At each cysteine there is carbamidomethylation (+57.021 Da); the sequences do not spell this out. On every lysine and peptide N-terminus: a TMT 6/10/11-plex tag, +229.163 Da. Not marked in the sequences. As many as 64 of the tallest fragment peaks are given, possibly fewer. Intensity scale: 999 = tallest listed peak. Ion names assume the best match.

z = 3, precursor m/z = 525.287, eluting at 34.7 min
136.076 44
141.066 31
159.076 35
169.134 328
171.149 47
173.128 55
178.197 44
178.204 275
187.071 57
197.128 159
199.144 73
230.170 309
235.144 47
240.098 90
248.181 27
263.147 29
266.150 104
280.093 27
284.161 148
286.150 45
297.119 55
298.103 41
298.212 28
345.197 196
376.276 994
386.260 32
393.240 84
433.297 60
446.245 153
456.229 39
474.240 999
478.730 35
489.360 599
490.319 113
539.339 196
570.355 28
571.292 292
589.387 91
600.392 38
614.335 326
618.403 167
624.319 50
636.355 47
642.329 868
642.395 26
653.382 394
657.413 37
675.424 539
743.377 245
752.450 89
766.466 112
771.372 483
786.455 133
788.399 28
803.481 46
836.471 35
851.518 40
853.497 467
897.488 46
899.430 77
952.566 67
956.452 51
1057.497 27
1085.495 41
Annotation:
mz,ion
159.076,int. GE-CO
187.071,int. GE
230.170,tag ion
345.197,b1
376.276,y1
393.240,y5-H2O(2+)
446.245,a2
456.229,b2-H2O
474.240,b2
489.360,y2
571.292,b3
600.392,y3-H2O
614.335,a4
618.403,y3
624.319,b4-H2O
642.329,b4
657.413,y4-H2O
675.424,y4
743.377,a5
771.372,b5
786.455,y5-NH3
803.481,y5
899.430,b6
956.452,b7
1057.497,a8
1085.495,b8
Ranked matches:
* DEPAEQGELK (0.99)
Elemental formula: C62[13C]8H114N14[15N]2O24
Backbone bonds with an ion: 9 of 9
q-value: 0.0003
Protein: Hypoxia up-regulated protein 1 (Hyou1, Q9JKR6)
Precursor neutral mass: 1572.839 Da

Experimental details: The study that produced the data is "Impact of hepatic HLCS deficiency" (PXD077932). organism=Mus musculus. Proteins were cut into peptides with trypsin. The spectra come from Orbitrap Fusion Lumos, and fragmentation was by HCD.